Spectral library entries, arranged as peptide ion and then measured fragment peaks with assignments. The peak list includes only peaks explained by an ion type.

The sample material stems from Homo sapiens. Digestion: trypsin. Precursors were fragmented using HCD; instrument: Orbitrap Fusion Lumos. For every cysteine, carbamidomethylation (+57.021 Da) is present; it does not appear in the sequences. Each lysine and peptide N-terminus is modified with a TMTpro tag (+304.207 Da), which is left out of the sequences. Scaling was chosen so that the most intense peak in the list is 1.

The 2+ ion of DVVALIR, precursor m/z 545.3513
158.093|0.090 y1-17
175.119|0.961 y1
271.177|0.247 y2-17
288.203|0.312 y2
420.242|0.236 b1
519.310|0.245 b2
571.393|0.068 y5
618.379|0.356 b3
670.461|1.000 y6
689.416|0.853 b4
802.499|0.594 b5
915.583|0.079 b6
Reliability: good
Could also be: DVVALLR [speculative]

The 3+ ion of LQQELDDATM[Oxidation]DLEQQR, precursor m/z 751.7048
175.119|0.258 y1
201.123|0.051 LD-28 internal
229.118|0.067 LD internal
230.113|0.057 QE-28 internal
231.061|0.050 DD internal
240.097|0.155 QE-18 internal
258.108|0.180 QE internal
263.069|0.078 M[Oxidation]D internal
286.150|0.095 y2-17
303.177|0.227 y2
305.214|0.083 intact tag
344.145|0.104 LDD internal
364.117|0.146 TM[Oxidation]D internal
390.303|0.099 a1
414.209|0.079 y3-17
418.298|0.870 b1
431.236|0.433 y3
468.213|0.052 y7^2
518.363|0.061 a2
542.269|0.048 y4-18
546.357|1.000 b2
560.278|0.397 y4
646.421|0.052 a3
673.362|0.463 y5
674.415|0.611 b3
771.366|0.055 y6-17
775.463|0.109 a4
786.432|0.127 b4-17
788.389|0.559 y6
803.458|0.979 b4
871.426|0.313 y7-64
916.542|0.190 b5
935.425|0.215 y7
972.473|0.350 y8-64
1031.569|0.195 b6
1036.472|0.221 y8
1043.511|0.149 y9-64
1107.510|0.083 y9
1146.596|0.230 b7
1158.538|0.162 y10-64
1217.633|0.175 b8
1222.536|0.116 y10
1273.565|0.220 y11-64
1337.563|0.118 y11
1338.565|0.172 y11 13C
1386.653|0.053 y12-64
1387.653|0.072 y12-64 13C
Reliability: firm

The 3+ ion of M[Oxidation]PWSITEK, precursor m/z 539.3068
159.092|0.053 immonium W
187.144|0.030 IT-28 internal
203.102|0.086 TE-28 internal
215.139|0.030 IT internal
231.097|0.060 TE internal
256.144|0.150 PW-28 internal
281.680|0.052 y2-18^2
284.139|0.138 PW internal
305.214|0.118 intact tag
341.209|0.025 y3^2
353.161|0.025 PWS-18 internal
371.171|0.036 PWS internal
451.320|0.592 y1
452.250|1.000 b1
549.303|0.030 b2
562.353|0.069 y2-18
580.363|0.425 y2
663.400|0.030 y3-18
671.384|0.060 b3-64
681.410|0.700 y3
707.387|0.050 a3
735.382|0.136 b3
758.415|0.103 b4-64
794.494|0.136 y4
804.403|0.197 b4-18
822.414|0.204 b4
863.516|0.032 y5-18
881.526|0.158 y5
Reliability: firm

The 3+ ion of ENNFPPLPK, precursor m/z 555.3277
120.081|0.455 immonium F
167.118|0.025 PP-28 internal
183.149|0.105 PL-28 internal
195.112|0.039 PP internal
211.144|0.055 PL internal
274.690|0.190 y2^2
305.214|0.104 intact tag
308.196|0.105 PPL internal
379.759|0.017 y4^2
428.285|0.445 y5^2
434.257|0.082 b1
451.320|0.177 y1
548.300|0.159 b2
548.373|1.000 y2
634.348|0.103 a3
645.316|0.020 b3-17
661.457|0.057 y3
662.343|0.839 b3
758.509|0.177 y4
781.416|0.246 a4
792.384|0.019 b4-17
809.411|0.444 b4
855.562|0.122 y5
Reliability: firm

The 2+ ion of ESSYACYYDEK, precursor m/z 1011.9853
305.214|0.395 intact tag
406.262|0.164 a1
434.257|0.726 b1
451.320|0.735 y1
493.294|0.059 a2
521.289|0.290 b2
562.352|0.140 y2-18
580.327|0.098 a3
580.362|0.961 y2
590.310|0.076 b3-18
608.321|0.399 b3
695.389|0.522 y3
743.389|0.265 a4
753.373|0.092 b4-18
771.384|0.602 b4
814.426|0.083 a5
842.421|0.679 b5
858.453|0.613 y4
974.457|0.197 a6
1002.451|0.702 b6
1002.979|0.252 precursor-18^2
1021.516|0.437 y5
1137.520|0.239 a7
1165.515|0.541 b7
1181.546|0.527 y6
1252.583|0.440 y7
1300.583|0.126 a8
1328.578|0.376 b8
1415.646|0.239 y8
1443.605|1.000 b9
1502.678|0.160 y9
1572.650|0.385 b10
1589.707|0.369 y10
Reliability: firm